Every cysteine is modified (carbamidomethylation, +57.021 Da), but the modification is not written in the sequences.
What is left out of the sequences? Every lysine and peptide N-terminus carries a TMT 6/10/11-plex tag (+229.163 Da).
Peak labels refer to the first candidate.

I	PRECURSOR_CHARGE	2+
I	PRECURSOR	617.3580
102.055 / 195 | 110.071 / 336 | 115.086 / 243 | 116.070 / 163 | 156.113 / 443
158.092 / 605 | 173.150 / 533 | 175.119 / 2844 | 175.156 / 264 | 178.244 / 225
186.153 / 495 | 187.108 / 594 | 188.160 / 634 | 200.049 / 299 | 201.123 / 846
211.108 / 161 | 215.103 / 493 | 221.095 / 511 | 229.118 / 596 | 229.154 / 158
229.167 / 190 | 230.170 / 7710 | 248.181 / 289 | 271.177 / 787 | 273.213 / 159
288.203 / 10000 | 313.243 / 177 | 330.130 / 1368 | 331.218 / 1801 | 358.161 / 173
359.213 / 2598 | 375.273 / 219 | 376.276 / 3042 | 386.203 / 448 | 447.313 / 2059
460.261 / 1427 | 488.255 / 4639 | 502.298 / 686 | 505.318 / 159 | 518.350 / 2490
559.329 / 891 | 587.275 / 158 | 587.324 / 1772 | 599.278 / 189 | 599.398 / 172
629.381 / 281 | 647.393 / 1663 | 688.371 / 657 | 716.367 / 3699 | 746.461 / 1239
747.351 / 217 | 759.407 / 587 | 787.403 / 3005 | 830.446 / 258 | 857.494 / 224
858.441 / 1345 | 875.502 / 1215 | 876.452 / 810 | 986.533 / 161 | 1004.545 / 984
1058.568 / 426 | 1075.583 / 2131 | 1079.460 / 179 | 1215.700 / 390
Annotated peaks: {"230.170": "whole tag", "488.255": "b2", "716.367": "b4", "376.276": "y1", "787.403": "b5", "359.213": "b1", "518.350": "y3", "447.313": "y2", "331.218": "a1", "587.324": "b3", "647.393": "y4", "460.261": "a2", "858.441": "b6", "746.461": "y5", "875.502": "y6", "559.329": "a3", "201.123": "EV-CO internal", "688.371": "a4", "229.118": "EV internal", "759.407": "a5", "629.381": "y4-H2O", "830.446": "a6", "857.494": "y6-H2O", "102.055": "immonium E", "358.161": "EVE internal", "211.108": "EV-H2O internal"}
Possible peptides:
  EEVEAAK, 99%
Mods: only the fixed ones
Cleavages seen: 6 of 6
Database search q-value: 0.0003
Protein: UBX domain-containing protein 4 (UBXN4, Q92575)
Location: 288-294
Protein's organism: Homo sapiens

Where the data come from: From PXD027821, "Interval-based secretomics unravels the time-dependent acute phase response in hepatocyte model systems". Sample: Homo sapiens. Sample details: material: secretome (cell culture supernatant). The proteins underwent trypsin digestion. Instrument | Q Exactive.